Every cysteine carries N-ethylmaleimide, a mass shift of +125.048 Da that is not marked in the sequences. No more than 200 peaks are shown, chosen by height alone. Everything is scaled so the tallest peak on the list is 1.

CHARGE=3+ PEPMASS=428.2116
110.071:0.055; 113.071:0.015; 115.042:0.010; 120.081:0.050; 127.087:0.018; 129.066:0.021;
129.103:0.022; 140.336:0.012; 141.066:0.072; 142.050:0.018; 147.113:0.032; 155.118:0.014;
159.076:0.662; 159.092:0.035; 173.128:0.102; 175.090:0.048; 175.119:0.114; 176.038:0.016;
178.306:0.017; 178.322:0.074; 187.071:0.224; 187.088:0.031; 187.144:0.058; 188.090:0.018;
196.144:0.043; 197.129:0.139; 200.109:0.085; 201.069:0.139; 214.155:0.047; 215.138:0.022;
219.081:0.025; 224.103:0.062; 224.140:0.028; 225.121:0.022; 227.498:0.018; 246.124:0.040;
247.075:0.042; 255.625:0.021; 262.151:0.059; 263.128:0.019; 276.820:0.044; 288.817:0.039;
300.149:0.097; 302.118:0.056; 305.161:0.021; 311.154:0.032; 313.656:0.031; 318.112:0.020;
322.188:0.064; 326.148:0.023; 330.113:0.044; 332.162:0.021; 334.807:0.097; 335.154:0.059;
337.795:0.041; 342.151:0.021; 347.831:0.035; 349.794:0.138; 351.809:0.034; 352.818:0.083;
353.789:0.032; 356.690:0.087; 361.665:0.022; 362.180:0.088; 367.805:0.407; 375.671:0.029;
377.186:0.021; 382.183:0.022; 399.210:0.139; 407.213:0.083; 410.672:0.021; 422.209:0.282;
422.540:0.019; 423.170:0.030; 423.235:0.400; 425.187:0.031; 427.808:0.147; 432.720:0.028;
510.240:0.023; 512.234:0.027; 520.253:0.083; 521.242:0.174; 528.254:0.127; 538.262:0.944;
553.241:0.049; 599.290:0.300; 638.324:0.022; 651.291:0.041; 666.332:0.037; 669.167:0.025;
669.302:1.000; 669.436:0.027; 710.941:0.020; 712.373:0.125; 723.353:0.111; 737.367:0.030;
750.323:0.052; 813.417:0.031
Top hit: QLCTLAEHSR, confident
Formula: C53H87N17O18S
Precursor error: -0.5 ppm
Backbone bonds with an ion: 8 of 9
Precursor neutral mass: 1281.613 Da
Residues whose order the peaks leave open: Q1-L2
Marked peaks: 175.119 = y1 +R; 262.151 = y2 +S; 399.210 = y3 +H; 200.109 = y3++; 528.254 = y4 +E; 599.290 = y5 +A; 300.149 = y5++; 712.373 = y6 +L; 356.690 = y6++; 813.417 = y7 +T; 407.213 = y7++; 521.242 = y8++ +C; 347.831 = y8+++; 382.183 = y3-NH3; 510.240 = y4-H2O; 255.625 = y4-H2O++; 512.234 = y8-H2O++; 224.140 = b2-H2O; 225.121 = b2-NH3; 553.241 = b4-H2O; 666.332 = b5-H2O; 737.367 = b6-H2O; 214.155 = a2; 422.209 = prec-H2O+++; 110.071 = imm H; 422.540 = prec-H2O+++ iso1

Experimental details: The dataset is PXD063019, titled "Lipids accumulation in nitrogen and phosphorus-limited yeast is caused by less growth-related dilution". Species listed for the study: Yarrowia lipolytica and Rhodotorula toruloides. Experimental condition: strain: IFO0880; material: cells; method: label-free data-dependent acquisition, Orbitrap Fusion Lumos. Protein cleavage by trypsin. Note that fragmentation was by HCD.